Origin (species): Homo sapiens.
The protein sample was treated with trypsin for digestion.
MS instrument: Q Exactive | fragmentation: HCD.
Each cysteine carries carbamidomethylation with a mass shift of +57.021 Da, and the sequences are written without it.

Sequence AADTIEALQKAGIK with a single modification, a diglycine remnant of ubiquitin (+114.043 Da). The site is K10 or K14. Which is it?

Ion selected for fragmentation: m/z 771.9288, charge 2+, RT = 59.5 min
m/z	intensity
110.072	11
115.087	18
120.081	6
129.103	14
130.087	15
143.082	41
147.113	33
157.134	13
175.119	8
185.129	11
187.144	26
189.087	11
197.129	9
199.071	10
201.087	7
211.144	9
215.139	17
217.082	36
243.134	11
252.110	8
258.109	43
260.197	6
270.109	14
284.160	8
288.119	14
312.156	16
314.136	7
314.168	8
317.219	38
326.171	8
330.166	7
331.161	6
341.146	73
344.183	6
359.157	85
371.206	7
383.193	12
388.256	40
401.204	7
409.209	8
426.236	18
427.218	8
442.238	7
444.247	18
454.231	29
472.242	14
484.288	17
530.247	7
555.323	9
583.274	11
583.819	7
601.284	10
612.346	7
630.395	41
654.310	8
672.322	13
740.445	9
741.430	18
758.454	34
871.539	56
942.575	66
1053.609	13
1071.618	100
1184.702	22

The fragment evidence, y1+ at 147.113, y3+ at 317.219 and y4+ at 388.256, agrees with K10 but not with K14. Localized to K10: AADTIEALQK(+114.04)AGIK.

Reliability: confident
Fragment matches:
- a2+, 115.087
- y1-H2O+, 129.103
- y1-NH3+, 130.087
- b2+, 143.082
- y1+, 147.113
- internal AL-CO, 157.134
- internal AL, 185.129
- internal TI-CO, 187.144
- internal DT-CO, 189.087
- internal TI-H2O, 197.129
- internal DT-H2O, 199.071
- internal EA, 201.087
- internal TI, 215.139
- internal DT, 217.082
- internal IE, 243.134
- b3+, 258.109
- y2+, 260.197
- internal ADT-H2O, 270.109
- internal ADT, 288.119
- internal DTI-H2O, 312.156
- y3+, 317.219
- internal TIE-H2O, 326.171
- internal DTI, 330.166
- a4+, 331.161
- b4-H2O+, 341.146
- internal TIE, 344.183
- b4+, 359.157
- internal QK(+114.04), 371.206
- y4+, 388.256
- internal ADTI, 401.204
- a5+, 444.247
- b5-H2O+, 454.231
- b5+, 472.242
- internal LQK(+114.04), 484.288
- internal ALQK(+114.04), 555.323
- b6-H2O+, 583.274
- b6+, 601.284
- y5+, 630.395
- b7-H2O+, 654.310
- b7+, 672.322
- y6-NH3+, 741.430
- y6+, 758.454
- y7+, 871.539
- y8+, 942.575
- y9-H2O+, 1053.609
- y9+, 1071.618
- y10+, 1184.702